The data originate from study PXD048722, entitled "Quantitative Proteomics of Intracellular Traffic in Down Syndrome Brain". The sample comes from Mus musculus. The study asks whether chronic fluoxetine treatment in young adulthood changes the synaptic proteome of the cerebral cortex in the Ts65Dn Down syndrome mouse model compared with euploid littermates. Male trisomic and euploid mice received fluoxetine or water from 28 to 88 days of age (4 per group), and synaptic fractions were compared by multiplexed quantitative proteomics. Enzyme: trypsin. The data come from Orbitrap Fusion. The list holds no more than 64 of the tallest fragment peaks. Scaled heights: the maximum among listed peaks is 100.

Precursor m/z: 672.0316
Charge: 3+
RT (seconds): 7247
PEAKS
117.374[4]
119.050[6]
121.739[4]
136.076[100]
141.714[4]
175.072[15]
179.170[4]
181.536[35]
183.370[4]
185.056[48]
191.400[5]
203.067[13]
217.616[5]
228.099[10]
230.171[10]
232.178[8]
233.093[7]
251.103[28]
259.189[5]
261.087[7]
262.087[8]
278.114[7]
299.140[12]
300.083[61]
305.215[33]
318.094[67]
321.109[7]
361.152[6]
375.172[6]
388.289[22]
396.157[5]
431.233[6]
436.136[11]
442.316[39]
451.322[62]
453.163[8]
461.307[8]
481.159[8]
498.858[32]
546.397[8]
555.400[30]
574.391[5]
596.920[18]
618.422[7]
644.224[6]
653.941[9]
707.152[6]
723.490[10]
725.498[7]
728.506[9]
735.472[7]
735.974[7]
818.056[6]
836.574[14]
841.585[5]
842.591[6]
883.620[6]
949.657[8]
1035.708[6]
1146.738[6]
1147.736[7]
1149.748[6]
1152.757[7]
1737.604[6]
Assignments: y1 +K(+304.21) 451.322, y2 +K(+304.21) 883.620, y2(2+) 442.316, y3(2+) +L 498.858, y4(2+) +L 555.400, b2 +DS 203.067, b3 +D 318.094, b4 +Y 481.159, b5 +Y 644.224, b2-H2O 185.056, b3-H2O 300.083, a2 175.072, a4 453.163, int NM(+15.99) 262.087, int YN 278.114, int NM(+15.99)L 375.172, int LK(+304.21) 546.397, imm Y 136.076, intact tag 305.215
Suggested sequence: DSDYYNM(+15.99)LLK(+304.21)K(+304.21) - confident, 99%
PTMs: oxidation on M7, a TMTpro tag on K10 and a TMTpro tag on K11
Formula: C78[13C]14H146N16[15N]4O27S
Precursor mass error: -0.4 ppm
Matched intensity: 59%
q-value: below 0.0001
Taxon: Mus musculus
Measured neutral mass: 2013.073 Da
Order not shown by the fragments: D1-S2, N6-M7